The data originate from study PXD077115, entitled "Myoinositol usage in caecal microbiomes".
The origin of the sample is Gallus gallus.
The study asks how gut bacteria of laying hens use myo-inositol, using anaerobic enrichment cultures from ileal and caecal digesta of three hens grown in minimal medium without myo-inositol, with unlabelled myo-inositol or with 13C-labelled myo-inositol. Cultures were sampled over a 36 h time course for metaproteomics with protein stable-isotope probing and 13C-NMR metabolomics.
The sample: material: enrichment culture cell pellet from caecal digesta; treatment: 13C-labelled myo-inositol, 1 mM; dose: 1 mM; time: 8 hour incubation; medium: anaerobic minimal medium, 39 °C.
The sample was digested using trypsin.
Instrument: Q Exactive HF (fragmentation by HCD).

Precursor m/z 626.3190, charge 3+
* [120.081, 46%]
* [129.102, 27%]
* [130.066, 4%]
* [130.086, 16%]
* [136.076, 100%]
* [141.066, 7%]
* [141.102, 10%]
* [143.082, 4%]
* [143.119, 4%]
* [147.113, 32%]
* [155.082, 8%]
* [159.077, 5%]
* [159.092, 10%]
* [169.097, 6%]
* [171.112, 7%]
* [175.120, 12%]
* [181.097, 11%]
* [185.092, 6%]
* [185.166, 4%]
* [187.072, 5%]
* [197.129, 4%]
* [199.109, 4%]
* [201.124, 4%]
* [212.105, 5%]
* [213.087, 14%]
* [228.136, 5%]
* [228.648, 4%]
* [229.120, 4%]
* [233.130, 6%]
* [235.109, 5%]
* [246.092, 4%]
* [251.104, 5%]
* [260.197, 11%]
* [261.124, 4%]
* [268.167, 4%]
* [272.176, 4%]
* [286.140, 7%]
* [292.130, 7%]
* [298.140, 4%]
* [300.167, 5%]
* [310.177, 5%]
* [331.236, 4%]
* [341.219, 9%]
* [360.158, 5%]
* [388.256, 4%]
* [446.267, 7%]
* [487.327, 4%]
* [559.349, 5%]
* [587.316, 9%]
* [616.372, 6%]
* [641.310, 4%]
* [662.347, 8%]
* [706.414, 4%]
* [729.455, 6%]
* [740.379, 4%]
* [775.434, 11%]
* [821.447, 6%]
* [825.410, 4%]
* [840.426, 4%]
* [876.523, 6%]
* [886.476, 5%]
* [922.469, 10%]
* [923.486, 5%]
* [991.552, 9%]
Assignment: LNEHFVNTTDFLDAIK
Probability: 99%
Modified residues: none
Molecular formula: C85H129N21O27
Calculated monoisotopic mass: 1875.9367 Da
Mass error: -0.8 ppm
Share of listed intensity explained: 30%
Cleavages seen: 10 of 15
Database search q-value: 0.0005
Stretches of unproven order: L1-N2, E3-F5, N7-T9
Annotated peaks:
* [120.081, 46%] (imm F)
* [129.102, 27%] (y1-H2O)
* [130.066, 4%] (unassigned)
* [130.086, 16%] (y1-NH3)
* [136.076, 100%] (unassigned)
* [141.066, 7%] (unassigned)
* [141.102, 10%] (unassigned)
* [143.082, 4%] (unassigned)
* [143.119, 4%] (unassigned)
* [147.113, 32%] (y1)
* [155.082, 8%] (unassigned)
* [159.077, 5%] (unassigned)
* [159.092, 10%] (unassigned)
* [169.097, 6%] (unassigned)
* [171.112, 7%] (unassigned)
* [175.120, 12%] (unassigned)
* [181.097, 11%] (unassigned)
* [185.092, 6%] (unassigned)
* [185.166, 4%] (unassigned)
* [187.072, 5%] (unassigned)
* [197.129, 4%] (unassigned)
* [199.109, 4%] (unassigned)
* [201.124, 4%] (unassigned)
* [212.105, 5%] (unassigned)
* [213.087, 14%] (unassigned)
* [228.136, 5%] (b2)
* [228.648, 4%] (unassigned)
* [229.120, 4%] (unassigned)
* [233.130, 6%] (unassigned)
* [235.109, 5%] (unassigned)
* [246.092, 4%] (unassigned)
* [251.104, 5%] (unassigned)
* [260.197, 11%] (y2)
* [261.124, 4%] (unassigned)
* [268.167, 4%] (unassigned)
* [272.176, 4%] (unassigned)
* [286.140, 7%] (unassigned)
* [292.130, 7%] (unassigned)
* [298.140, 4%] (unassigned)
* [300.167, 5%] (unassigned)
* [310.177, 5%] (unassigned)
* [331.236, 4%] (y3)
* [341.219, 9%] (unassigned)
* [360.158, 5%] (unassigned)
* [388.256, 4%] (unassigned)
* [446.267, 7%] (y4)
* [487.327, 4%] (unassigned)
* [559.349, 5%] (y5)
* [587.316, 9%] (unassigned)
* [616.372, 6%] (unassigned)
* [641.310, 4%] (b5)
* [662.347, 8%] (unassigned)
* [706.414, 4%] (y6)
* [729.455, 6%] (unassigned)
* [740.379, 4%] (b6)
* [775.434, 11%] (unassigned)
* [821.447, 6%] (y7)
* [825.410, 4%] (y14^2+)
* [840.426, 4%] (unassigned)
* [876.523, 6%] (unassigned)
* [886.476, 5%] (unassigned)
* [922.469, 10%] (unassigned)
* [923.486, 5%] (unassigned)
* [991.552, 9%] (unassigned)